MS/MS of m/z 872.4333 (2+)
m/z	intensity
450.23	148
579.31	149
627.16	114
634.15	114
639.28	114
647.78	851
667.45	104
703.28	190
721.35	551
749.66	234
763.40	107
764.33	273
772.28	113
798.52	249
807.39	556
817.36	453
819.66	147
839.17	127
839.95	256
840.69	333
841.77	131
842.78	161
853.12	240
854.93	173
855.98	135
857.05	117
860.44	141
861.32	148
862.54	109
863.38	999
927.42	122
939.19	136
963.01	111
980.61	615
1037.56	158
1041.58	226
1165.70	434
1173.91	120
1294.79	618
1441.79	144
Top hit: [TMT6plex]-VC[Carbamidomethyl]TLNYGQEFGNL
P(correct): 99%
Modifications: a TMT 6/10/11-plex tag on the N-terminus and carbamidomethylation on C2; Formula: C74[13C]4H119N18[15N]O24S; Share of listed intensity explained: 44%; Bond coverage: 7 of 12; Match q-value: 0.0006; Precursor neutral mass: 1742.852 Da; Termini: one end was not made by the enzyme; Residues whose order the peaks leave open: V1-L4, G11-L13
Peak assignments: {"450.23": "y_4", "579.31": "y_5", "764.33": "y_7", "927.42": "y_8", "1041.58": "y_9", "703.28": "b_4", "817.36": "b_5", "980.61": "b_6", "1037.56": "b_7", "1165.70": "b_8", "1294.79": "b_9", "1441.79": "b_10", "863.38": "p-18(2+)"}

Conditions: In terms of species, the sample is from Paratrimastix pyriformis. Conditions of this sample: material: cells; tmt channels: differential centrifugation subcellular fractions (LOPIT). Protein cleavage by trypsin. The instrument in this experiment was Orbitrap Fusion; ions were fragmented by CID. The fragment scans are low resolution (about ±0.5 m/z).